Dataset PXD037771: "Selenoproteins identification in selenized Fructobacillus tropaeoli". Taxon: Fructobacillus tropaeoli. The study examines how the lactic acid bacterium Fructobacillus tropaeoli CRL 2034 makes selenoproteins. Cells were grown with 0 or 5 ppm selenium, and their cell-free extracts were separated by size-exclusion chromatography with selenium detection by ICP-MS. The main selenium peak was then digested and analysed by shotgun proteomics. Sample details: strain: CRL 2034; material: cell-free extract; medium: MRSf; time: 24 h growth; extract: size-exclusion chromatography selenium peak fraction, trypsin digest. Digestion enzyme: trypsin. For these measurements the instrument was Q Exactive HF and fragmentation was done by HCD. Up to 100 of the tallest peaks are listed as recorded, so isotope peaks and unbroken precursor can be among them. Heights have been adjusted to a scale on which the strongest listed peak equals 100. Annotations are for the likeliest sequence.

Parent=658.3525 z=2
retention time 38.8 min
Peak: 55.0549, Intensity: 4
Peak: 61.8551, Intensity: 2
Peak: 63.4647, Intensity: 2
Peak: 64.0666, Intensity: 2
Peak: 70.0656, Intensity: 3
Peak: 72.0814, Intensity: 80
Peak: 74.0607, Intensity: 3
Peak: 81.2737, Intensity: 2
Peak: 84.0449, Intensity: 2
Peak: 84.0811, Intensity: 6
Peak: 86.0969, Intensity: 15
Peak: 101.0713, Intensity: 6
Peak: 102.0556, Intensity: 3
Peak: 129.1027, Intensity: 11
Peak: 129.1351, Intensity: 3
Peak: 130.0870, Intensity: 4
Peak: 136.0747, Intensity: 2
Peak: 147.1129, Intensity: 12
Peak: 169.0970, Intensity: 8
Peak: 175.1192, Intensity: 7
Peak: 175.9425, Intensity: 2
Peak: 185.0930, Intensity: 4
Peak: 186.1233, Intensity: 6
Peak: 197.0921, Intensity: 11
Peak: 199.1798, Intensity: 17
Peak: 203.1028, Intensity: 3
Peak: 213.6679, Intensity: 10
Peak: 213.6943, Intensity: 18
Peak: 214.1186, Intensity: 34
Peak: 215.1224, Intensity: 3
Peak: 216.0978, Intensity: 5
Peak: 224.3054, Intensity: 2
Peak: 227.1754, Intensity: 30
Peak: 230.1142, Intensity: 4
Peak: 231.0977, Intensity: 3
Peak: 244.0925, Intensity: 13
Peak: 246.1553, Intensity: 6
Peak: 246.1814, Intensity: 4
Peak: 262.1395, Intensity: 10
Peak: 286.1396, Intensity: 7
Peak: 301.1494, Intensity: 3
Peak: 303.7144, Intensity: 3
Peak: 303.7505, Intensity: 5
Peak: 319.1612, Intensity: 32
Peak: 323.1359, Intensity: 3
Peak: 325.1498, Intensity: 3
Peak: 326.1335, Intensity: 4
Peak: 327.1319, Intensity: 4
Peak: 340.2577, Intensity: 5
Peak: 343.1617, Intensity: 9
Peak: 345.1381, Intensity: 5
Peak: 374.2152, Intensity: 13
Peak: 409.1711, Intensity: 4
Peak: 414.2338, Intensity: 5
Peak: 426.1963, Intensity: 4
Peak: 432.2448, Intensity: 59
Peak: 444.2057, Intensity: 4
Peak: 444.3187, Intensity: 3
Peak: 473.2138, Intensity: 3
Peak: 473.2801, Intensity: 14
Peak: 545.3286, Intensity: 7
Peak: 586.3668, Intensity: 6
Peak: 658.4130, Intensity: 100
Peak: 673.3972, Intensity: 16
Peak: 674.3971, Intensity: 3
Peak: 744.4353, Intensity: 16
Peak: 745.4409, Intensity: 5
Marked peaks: 72.0814 is imm V | 74.0607 is imm T | 84.0449 is imm E-18 | 86.0969 is imm L/I | 101.0713 is imm Q | 102.0556 is imm E | 175.1192 is y1 | 186.1233 is a2 | 197.0921 is b2-17 | 203.1028 is int. ET-28 | 214.1186 is b2 | 215.1224 is b2 13C | 216.0978 is int. NE-28 | 230.1142 is int. TQ | 231.0977 is int. ET | 244.0925 is int. NE | 246.1553 is y2 | 301.1494 is int. TQA | 325.1498 is b3-18 | 326.1335 is b3-17 | 327.1319 is int. NET-18 | 343.1617 is b3 | 345.1381 is int. NET | 374.2152 is y3 | 426.1963 is b4-18 | 444.2057 is b4 | 473.2801 is y4 | 586.3668 is y5 | 673.3972 is y6 | 674.3971 is y6 13C | 744.4353 is y7 | 745.4409 is y7 13C
Peptide matches: {"VNETQASLVQAR": "almost certain, 99%"}
Modified residues: none
Error: +1.0 ppm
Bond coverage: 10 of 11
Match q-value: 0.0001
Protein's organism: Fructobacillus tropaeoli
Residues the ladder does not order: V1-N2